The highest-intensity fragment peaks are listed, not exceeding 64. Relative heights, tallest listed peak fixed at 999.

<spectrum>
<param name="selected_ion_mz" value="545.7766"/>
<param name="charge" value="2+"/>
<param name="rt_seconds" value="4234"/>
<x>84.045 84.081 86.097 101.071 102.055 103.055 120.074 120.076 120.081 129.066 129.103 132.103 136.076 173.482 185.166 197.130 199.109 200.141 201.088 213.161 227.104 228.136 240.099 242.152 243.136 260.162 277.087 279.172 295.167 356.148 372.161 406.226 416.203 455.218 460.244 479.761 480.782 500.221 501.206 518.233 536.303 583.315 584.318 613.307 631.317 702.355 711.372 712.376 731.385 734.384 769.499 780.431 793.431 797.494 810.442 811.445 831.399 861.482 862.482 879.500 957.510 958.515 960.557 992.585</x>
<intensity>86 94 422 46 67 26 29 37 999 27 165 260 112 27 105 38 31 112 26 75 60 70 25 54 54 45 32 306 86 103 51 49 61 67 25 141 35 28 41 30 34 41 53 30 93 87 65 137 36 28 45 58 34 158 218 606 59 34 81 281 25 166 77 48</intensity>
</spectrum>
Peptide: QLM(ox)EIAEQL
Probability: 0.99
Chemical formula: C46H79N11O17S
Precursor mass error: +0.9 ppm
Explained intensity: 22%
Backbone bonds with an ion: 6 of 8
Residues whose order the peaks leave open: Q1-L2, M3-E4
Peak assignments:
y1: 132.103
y2: 260.162
y4: 460.244
b2: 242.152
b4: 518.233
b5: 631.317
b6: 702.355
b7: 831.399
y2-NH3: 243.136
b3-NH3: 372.161
b4-H2O: 500.221
b4-NH3: 501.206
b5-H2O: 613.307
a1: 101.071
imm E-H2O: 84.045
imm L/I: 86.097
imm E: 102.055
Likely interfering peptide: VLVDRTIYI, 2+, precursor 546.33. Ions: b2 213.161, y2 295.167, y6 780.431, b7 797.494, y7 879.500, b8 960.557, y8 992.585

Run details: Origin (species): Homo sapiens. The sample: run type: fraction series; strain: SK-N-MC expressing HLA-A*02:01; material: cells; health: Ewing sarcoma; treatment: interferon gamma; dose: 100 IU/mL; time: 24 h; extract: HLA class I peptides (bb7.2 immunoprecipitation); fraction: 5. Protease digestion: not performed. Instrument and fragmentation method: Orbitrap Fusion, HCD.